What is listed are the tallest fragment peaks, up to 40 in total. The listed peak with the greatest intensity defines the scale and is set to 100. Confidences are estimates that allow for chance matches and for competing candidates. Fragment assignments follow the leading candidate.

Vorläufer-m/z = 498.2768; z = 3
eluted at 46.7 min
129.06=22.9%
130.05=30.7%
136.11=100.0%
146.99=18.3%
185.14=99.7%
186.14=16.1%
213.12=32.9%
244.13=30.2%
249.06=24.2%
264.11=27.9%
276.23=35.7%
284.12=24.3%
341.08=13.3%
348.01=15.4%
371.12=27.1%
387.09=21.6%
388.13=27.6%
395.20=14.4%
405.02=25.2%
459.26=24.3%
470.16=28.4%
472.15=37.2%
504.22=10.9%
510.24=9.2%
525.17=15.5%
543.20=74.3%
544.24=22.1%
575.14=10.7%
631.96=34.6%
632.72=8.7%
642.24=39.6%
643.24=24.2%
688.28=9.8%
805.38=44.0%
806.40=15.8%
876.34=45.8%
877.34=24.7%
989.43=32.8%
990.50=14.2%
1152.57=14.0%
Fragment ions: 129.06 [y1-18], 130.05 [y1-17], 136.11 [imm(Y)], 146.99 [y1], 185.14 [a2], 213.12 [b2], 284.12 [y2], 341.08 [b3], 371.12 [y3], 472.15 [y4], 504.22 [b4], 525.17 [y5-18], 543.20 [y5], 544.24 [y5 M+1], 642.24 [y6], 688.28 [b6], 805.38 [y7], 806.40 [y7 M+1], 876.34 [y8], 877.34 [y8 M+1], 989.43 [y9], 990.50 [y9 M+1], 1152.57 [y10]
Assignment: VIQYLAYVATSHK
Conf.: very high, 99%
Modified residues: none
Monoisotopic mass: 1491.8086 Da
Matched intensity: 67%
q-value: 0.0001
Precursor neutral mass: 1491.809 Da

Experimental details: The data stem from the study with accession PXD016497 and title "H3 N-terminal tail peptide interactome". Source species: Xenopus laevis. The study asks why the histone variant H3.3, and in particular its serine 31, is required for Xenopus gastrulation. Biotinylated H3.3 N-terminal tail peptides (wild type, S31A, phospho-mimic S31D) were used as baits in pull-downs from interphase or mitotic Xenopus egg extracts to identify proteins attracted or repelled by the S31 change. Experimental condition: material: egg extract; extract: biotinylated H3.3 N-terminal tail peptide pull-down, streptavidin beads. Digested with trypsin. Fragmentation by HCD; spectra measured on Orbitrap Fusion. Fragment m/z values are accurate only to about 0.5.